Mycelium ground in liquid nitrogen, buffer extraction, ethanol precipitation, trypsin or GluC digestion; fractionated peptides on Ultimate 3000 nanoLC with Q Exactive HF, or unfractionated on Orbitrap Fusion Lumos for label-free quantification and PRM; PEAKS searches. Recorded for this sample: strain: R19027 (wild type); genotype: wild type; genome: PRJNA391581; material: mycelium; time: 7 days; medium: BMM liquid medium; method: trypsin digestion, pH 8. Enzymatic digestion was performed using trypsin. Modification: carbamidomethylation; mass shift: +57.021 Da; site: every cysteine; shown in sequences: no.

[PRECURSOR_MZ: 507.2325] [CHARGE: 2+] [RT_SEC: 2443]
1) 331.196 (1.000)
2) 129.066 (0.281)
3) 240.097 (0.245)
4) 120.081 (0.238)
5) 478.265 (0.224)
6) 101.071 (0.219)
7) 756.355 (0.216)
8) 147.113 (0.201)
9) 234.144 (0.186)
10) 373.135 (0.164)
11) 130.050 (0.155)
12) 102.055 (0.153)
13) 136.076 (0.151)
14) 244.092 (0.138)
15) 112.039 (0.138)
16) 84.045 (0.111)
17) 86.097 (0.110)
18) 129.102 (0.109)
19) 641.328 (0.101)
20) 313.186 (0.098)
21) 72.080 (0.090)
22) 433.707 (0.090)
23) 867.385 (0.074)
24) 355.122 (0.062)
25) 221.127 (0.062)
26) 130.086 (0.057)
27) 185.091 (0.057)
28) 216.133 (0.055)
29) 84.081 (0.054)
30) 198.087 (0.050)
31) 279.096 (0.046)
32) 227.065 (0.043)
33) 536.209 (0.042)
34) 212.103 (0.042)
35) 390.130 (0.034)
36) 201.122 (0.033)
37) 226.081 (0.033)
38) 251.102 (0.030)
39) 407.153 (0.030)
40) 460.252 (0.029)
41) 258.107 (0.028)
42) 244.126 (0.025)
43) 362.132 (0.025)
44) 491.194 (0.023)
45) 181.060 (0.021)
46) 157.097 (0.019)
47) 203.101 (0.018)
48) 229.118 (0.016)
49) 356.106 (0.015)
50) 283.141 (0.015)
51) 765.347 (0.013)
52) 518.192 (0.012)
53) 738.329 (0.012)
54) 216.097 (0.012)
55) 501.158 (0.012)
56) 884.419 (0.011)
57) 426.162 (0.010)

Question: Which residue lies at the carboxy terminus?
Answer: K = lysine.

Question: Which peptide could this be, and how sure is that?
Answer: (+42.01)-SQDYFPSK [0.99]

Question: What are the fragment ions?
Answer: 84.045: imm(Q-NH3), 84.081: imm(K-NH3), 101.071: imm(Q), 102.055: a1, 120.081: imm(F), 129.102: y1-H2O, 130.050: b1, 130.086: y1-NH3, 136.076: imm(Y), 147.113: y1, 157.097: internal PS-CO, 185.091: internal PS, 216.097: internal QD-CO, 216.133: y2-H2O, 234.144: y2, 240.097: b2-H2O, 244.092: internal QD, 251.102: internal DY-CO, 258.107: b2, 279.096: internal DY, 313.186: y3-H2O, 331.196: y3, 355.122: b3-H2O, 356.106: b3-NH3, 373.135: b3, 407.153: internal QDY, 433.707: y7-H2O(2+), 460.252: y4-H2O, 478.265: y4, 518.192: b4-H2O, 641.328: y5, 756.355: y6, 867.385: y7-NH3, 884.419: y7

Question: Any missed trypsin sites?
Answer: None present.